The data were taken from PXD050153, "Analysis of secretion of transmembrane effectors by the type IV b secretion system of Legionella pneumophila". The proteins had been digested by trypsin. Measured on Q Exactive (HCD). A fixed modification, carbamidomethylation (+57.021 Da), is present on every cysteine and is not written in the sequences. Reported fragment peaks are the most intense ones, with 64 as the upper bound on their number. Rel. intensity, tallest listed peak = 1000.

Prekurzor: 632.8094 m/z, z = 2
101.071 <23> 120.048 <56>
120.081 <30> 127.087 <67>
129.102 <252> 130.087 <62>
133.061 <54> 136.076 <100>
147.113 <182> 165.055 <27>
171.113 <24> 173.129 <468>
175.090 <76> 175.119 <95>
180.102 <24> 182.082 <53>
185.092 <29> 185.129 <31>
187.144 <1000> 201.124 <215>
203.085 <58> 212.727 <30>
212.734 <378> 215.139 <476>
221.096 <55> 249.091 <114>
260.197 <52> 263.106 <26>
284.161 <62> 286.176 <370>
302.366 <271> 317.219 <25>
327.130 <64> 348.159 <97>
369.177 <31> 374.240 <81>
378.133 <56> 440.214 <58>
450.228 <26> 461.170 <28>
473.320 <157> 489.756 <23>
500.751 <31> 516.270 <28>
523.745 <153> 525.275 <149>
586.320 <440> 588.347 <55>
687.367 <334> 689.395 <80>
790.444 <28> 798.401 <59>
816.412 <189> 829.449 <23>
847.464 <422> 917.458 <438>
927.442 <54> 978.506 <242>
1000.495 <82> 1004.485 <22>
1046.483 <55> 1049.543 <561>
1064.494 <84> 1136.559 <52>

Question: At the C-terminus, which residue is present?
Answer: Lysine, symbol K.

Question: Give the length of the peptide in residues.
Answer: It has 11 residues.

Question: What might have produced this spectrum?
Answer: SLM[Oxidation]TETPDNIK 99%

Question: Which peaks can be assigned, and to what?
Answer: 173.129 a2; 586.320 y5; 917.458 y8; 687.367 y6; 129.102 y1-H2O; 201.124 b2; 816.412 y7; 147.113 y1; 523.745 y9-H2O 2+; 348.159 b3; 1064.494 y9; 1000.495 y9-CH4SO; 374.240 y3; 327.130 internal PDN; 130.087 y1-NH3; 284.161 b3-CH4SO; 798.401 y7-H2O; 440.214 internal PDNI; 378.133 internal M[Oxidation]TE; 1046.483 y9-H2O; 260.197 y2; 450.228 y8-H2O 2+

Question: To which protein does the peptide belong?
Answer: AsmA family protein (JBJ86_05425, A0AAN5PFR3), residues 374 to 384; number of other genes with the same peptide: 3.

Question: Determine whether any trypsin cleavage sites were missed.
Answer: None.

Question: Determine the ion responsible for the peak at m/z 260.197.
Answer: The ion observed at m/z 260.197 is y2. It represents the last 2 residues (IK), charge 1+.

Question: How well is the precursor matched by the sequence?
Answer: Theoretical m/z 632.8081; mass error +2.0 ppm.